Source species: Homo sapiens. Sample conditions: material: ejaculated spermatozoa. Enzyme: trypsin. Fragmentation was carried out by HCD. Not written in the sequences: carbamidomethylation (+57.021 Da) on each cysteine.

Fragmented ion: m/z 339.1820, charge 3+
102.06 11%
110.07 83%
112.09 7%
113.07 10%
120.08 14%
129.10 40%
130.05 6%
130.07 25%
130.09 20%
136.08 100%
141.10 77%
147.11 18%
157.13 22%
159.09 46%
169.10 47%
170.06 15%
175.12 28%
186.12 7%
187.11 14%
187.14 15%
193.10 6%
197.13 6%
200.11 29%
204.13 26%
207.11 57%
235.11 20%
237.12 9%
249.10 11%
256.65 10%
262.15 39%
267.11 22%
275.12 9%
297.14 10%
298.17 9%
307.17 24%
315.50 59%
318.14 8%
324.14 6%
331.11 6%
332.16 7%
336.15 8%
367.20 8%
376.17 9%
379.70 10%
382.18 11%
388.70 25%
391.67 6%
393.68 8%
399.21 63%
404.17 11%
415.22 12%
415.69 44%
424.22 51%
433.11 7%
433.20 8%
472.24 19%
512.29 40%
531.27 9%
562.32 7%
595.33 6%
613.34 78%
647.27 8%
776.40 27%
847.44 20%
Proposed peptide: APAYTLHSR - almost certain, 99%
Modified residues: none
Intensity explained: 65%
Bonds covered: 8 of 8
Measured neutral mass: 1014.524 Da
Residues the ladder does not order: none
Annotation: y1+ = 175.12; y2+ = 262.15; y3+ = 399.21; y3++ = 200.11; y4+ = 512.29; y4++ = 256.65; y5+ = 613.34; y5++ = 307.17; y6+ = 776.40; y6++ = 388.70; y7+ = 847.44; y7++ = 424.22; y8+++ = 315.50; b2+ = 169.10; y3-NH3+ = 382.18; y5-H2O+ = 595.33; y5-H2O++ = 298.17; y6-H2O++ = 379.70; y7-H2O++ = 415.22; a2+ = 141.10; AY-CO internal = 207.11; AY internal = 235.11; AYT-H2O internal = 318.14; PAY internal = 332.16; AYT internal = 336.15; immonium H = 110.07; immonium R-NH3 = 112.09; immonium Y = 136.08